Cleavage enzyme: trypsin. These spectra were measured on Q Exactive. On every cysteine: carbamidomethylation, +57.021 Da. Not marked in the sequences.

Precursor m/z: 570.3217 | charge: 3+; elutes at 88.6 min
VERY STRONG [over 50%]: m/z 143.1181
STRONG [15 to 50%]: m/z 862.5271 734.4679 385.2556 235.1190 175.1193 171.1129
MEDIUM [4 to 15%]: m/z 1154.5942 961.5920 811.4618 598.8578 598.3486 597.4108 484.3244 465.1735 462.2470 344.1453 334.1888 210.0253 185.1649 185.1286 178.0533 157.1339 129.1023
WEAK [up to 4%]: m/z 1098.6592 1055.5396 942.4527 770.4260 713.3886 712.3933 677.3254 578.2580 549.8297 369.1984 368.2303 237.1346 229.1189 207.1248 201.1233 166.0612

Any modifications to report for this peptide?
Modifications to report: none.

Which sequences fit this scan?
1. AVIDDPHVQHLVPLR 99%

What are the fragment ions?
143.1181 (a2), 171.1129 (b2), 175.1193 (y1), 201.1233 (int. ID-CO), 207.1248 (int. PH-CO), 229.1189 (int. ID), 235.1190 (int. PH), 237.1346 (int. HV), 334.1888 (int. PHV), 344.1453 (int. IDD), 368.2303 (y3-NH3), 385.2556 (y3), 462.2470 (int. PHVQ), 465.1735 (int. DDPH), 484.3244 (y4), 549.8297 (y9^2+), 597.4108 (y5), 712.3933 (int. PHVQHL), 713.3886 (y12^2+), 734.4679 (y6), 862.5271 (y7), 961.5920 (y8), 1098.6592 (y9)